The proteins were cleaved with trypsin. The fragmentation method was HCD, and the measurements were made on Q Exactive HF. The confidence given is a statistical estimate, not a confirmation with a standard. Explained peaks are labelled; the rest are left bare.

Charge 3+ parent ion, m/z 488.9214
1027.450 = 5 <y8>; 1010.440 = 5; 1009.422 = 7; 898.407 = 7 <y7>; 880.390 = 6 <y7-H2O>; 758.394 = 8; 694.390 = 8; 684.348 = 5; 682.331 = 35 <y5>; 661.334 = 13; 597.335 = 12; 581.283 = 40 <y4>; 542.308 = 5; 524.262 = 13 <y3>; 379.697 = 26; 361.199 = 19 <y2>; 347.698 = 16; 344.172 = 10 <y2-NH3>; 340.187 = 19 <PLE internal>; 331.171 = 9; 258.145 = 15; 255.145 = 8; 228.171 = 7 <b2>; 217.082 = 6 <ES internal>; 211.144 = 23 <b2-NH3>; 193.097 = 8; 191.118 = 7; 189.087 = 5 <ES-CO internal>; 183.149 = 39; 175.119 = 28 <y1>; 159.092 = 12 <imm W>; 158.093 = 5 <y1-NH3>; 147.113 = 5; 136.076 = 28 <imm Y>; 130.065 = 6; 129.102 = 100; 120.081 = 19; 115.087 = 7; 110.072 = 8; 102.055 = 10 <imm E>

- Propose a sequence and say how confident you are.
  VKPLESETGYWR
Reliability: confident

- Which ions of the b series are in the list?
  b2.